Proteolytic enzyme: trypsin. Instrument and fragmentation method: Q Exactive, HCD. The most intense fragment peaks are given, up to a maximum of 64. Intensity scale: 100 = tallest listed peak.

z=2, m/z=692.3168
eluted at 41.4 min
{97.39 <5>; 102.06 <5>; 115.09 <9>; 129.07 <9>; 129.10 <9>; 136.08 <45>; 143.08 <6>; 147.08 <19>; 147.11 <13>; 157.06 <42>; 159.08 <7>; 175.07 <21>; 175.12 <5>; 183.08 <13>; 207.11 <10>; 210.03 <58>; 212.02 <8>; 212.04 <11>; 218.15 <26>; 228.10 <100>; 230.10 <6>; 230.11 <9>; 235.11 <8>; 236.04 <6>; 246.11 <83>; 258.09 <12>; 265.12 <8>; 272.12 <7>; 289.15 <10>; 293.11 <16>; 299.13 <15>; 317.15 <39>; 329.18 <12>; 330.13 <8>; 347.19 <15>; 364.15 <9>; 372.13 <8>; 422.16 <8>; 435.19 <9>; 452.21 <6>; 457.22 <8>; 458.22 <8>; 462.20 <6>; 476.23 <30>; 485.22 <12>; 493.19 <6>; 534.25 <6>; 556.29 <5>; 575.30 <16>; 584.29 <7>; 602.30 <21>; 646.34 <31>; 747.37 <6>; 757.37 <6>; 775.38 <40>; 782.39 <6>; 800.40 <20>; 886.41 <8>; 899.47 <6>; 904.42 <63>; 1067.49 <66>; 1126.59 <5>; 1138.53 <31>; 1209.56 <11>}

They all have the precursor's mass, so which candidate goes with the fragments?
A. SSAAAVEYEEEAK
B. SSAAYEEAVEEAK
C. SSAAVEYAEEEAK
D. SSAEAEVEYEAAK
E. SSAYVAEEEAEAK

Choose B, SSAAYEEAVEEAK. The b and y ions that match come to 11 for A, 15 for B, 11 for C, 6 for D and 7 for E.

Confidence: 99%
Annotation:
  102.06 E immonium
  115.09 AA-CO internal
  129.10 y1-H2O
  136.08 Y immonium
  143.08 AA internal
  147.08 a2
  147.11 y1
  157.06 b2-H2O
  159.08 SA internal
  175.07 b2
  207.11 AY-CO internal
  218.15 y2
  228.10 b3-H2O
  230.11 SAA internal
  235.11 AY internal
  246.11 b3
  265.12 YE-CO internal
  289.15 a4
  293.11 YE internal
  299.13 b4-H2O
  317.15 b4
  329.18 y3-H2O
  330.13 EEA internal
  347.19 y3
  364.15 AYE internal
  422.16 YEE internal
  435.19 AAYE internal
  458.22 y4-H2O
  462.20 b5-H2O
  476.23 y4
  493.19 AYEE internal
  534.25 y9^2
  575.30 y5
  646.34 y6
  757.37 y7-H2O
  775.38 y7
  886.41 y8-H2O
  904.42 y8
  1067.49 y9
  1138.53 y10
  1209.56 y11